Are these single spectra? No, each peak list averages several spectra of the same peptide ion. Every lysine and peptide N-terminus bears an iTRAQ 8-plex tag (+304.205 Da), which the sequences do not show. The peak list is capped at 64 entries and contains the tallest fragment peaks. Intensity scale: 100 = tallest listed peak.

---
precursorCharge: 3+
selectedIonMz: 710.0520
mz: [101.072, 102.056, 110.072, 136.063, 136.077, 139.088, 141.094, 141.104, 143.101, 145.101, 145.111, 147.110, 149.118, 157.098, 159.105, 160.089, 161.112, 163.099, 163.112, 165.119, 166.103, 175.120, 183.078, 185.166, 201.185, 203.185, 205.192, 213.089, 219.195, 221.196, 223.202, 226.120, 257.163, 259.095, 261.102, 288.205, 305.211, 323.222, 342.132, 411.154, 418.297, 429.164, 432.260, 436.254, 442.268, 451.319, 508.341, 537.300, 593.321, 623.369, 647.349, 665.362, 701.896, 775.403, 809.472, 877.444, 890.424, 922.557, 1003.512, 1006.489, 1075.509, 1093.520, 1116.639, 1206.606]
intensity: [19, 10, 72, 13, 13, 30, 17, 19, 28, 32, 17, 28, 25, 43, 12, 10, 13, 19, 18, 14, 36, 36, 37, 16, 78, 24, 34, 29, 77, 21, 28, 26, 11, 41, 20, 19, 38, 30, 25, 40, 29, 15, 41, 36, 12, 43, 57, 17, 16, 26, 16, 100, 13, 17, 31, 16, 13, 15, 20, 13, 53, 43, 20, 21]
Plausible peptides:
- MTQPDESILVSDGK - 99%
Modifications: only the fixed ones; Chemical formula: C77[13C]14H154N22[15N]2O31S; Calculated monoisotopic mass: 2127.1343 Da; Intensity explained: 33%; Residues the ladder does not order: P4-D5, V10-S11
Marked peaks: 101.072 = Q immonium, 102.056 = E immonium, 305.211 = tag ion, 342.132 = int PDE, 429.164 = int PDES, 436.254 = b1, 451.319 = y1, 508.341 = y2, 537.300 = b2, 623.369 = y3, 647.349 = b3-H2O, 665.362 = b3, 809.472 = y5, 877.444 = b5, 922.557 = y6, 1006.489 = b6, 1075.509 = b7-H2O, 1093.520 = b7, 1206.606 = b8

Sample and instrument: The biological material was derived from Escherichia coli. Fragmented using HCD.